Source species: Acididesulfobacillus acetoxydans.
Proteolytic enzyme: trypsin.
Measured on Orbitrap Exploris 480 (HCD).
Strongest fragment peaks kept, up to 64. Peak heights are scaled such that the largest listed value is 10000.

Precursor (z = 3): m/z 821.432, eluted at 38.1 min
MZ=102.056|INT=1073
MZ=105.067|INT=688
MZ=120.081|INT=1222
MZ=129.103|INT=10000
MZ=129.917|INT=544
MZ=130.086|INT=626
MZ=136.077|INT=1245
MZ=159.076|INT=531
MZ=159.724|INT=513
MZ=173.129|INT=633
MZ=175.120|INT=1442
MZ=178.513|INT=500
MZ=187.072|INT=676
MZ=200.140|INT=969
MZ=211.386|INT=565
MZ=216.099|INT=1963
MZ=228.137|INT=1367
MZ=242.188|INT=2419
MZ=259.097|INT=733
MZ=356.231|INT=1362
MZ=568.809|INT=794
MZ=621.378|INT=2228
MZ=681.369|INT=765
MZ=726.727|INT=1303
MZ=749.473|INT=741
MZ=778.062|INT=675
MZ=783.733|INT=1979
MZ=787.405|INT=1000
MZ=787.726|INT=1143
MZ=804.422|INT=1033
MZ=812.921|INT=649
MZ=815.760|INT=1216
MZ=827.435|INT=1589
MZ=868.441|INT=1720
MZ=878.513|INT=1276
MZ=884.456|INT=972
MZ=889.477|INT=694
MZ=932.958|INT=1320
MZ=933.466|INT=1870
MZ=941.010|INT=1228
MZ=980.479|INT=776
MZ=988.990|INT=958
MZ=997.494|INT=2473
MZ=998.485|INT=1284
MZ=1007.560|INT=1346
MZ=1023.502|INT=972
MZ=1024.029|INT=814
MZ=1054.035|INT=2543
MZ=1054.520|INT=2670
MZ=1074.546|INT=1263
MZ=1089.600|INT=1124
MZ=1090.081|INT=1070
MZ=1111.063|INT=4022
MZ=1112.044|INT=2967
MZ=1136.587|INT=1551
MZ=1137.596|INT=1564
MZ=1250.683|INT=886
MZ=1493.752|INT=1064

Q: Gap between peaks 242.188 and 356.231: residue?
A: Peak-to-peak difference 114.043; matches asparagine (N), residue mass 114.043.

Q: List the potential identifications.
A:
1. LKNLEEELDELEEEKSFVLR - high

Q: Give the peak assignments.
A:
102.056 immonium E
120.081 immonium F
175.120 y1
242.188 b2
356.231 b3
568.809 y9 2+
621.378 y5
749.473 y6
783.733 y19 3+
815.760 precursor-NH3 3+
868.441 y14 2+
878.513 y7
932.958 y15 2+
933.466 y15 2+ isotope
988.990 y16-NH3 2+
997.494 y16 2+
1007.560 y8
1054.035 y17 2+
1111.063 y18 2+
1136.587 y9
1137.596 y9 isotope
1493.752 y12